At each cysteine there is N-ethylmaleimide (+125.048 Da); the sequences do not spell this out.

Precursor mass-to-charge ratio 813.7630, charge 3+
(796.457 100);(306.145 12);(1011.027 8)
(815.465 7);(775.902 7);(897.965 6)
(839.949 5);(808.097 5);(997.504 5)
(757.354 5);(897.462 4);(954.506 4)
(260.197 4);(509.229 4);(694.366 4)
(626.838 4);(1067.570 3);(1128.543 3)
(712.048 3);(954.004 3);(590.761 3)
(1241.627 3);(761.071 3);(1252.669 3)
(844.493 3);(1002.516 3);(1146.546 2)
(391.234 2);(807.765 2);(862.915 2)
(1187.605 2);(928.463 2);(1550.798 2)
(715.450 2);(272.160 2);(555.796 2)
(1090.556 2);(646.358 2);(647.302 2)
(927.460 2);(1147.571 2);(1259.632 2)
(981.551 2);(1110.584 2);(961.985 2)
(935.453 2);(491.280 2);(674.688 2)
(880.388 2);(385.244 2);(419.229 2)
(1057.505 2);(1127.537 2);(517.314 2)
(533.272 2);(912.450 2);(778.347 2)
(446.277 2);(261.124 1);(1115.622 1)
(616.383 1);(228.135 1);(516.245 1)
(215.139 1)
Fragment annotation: 260.197 y2 | 446.277 y3 | 517.314 y4 | 616.383 y5 | 715.450 y6 | 844.493 y7 | 981.551 y8 | 491.280 y8(2+) | 1252.669 y11 | 626.838 y11(2+) | 1550.798 y14 | 775.902 y14(2+) | 839.949 y15(2+) | 897.462 y16(2+) | 954.004 y17(2+) | 1011.027 y18(2+) | 1067.570 y19(2+) | 712.048 y19(3+) | 761.071 y20(3+) | 306.145 b3 | 419.229 b4 | 533.272 b5 | 646.358 b6 | 1187.605 b11 | 862.915 b16(2+) | 912.450 b17(2+) | 961.985 b18(2+) | 997.504 b19(2+) | 1002.516 y18-NH3(2+) | 516.245 b5-NH3 | 391.234 a4 | 807.765 p-H2O(3+) | 808.097 p-H2O(3+) 13C | 897.965 y16(2+) 13C | 954.506 y17(2+) 13C
Call: TGFINLDKPSNPSSHEVVAWIK (0.99)
Mods: none | Elemental formula: C111H171N29O33 | Precursor mass error: +3.2 ppm | Share of listed intensity explained: 41% | Measured neutral mass: 2438.267 Da | Order not fixed by the main ion series: T1-G2, P9-N11, P12-S14, I21-K22

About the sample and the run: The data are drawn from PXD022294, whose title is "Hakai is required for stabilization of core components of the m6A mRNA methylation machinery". Taxonomy: Drosophila melanogaster. Conditions of this sample: strain: S2R+; material: cells; silac mix: Hakai knockdown (heavy) vs lacZ control knockdown (light), forward. The protease here was trypsin. Acquired on Q Exactive Plus with HCD.